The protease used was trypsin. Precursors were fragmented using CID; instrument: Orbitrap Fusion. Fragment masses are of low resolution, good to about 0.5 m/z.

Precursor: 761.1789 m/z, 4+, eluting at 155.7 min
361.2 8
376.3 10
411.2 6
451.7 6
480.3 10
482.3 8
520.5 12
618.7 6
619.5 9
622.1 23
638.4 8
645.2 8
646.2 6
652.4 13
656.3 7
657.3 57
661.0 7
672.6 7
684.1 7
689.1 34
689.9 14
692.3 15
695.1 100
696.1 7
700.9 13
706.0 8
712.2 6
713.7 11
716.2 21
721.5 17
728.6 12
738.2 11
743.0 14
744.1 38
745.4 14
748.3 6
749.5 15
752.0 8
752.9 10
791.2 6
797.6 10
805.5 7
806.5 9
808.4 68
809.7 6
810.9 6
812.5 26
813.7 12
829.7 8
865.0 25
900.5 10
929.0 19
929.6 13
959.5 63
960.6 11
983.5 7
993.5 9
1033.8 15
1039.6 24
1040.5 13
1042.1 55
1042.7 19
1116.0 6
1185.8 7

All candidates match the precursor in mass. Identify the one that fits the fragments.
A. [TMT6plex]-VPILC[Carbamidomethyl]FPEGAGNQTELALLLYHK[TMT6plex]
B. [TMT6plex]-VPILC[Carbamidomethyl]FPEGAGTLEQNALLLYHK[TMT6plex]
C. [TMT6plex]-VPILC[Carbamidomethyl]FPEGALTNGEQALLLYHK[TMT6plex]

Option C, [TMT6plex]-VPILC[Carbamidomethyl]FPEGALTNGEQALLLYHK[TMT6plex]. Match counts for b and y ions: 16 for A, 16 for B and 19 for C.

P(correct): 99%
Ions assigned: [(695.1, "y17+++"), (808.4, "y12++"), (959.5, "b6"), (1042.1, "y17++"), (744.1, "y18+++"), (812.5, "b5"), (865.0, "y13++"), (929.0, "y15++"), (652.4, "b4"), (700.9, "y10++"), (960.6, "b6 13C"), (797.6, "y19+++"), (376.3, "y1"), (900.5, "y14++"), (993.5, "y16++"), (1185.8, "b8"), (672.6, "y9++"), (451.7, "y5++")]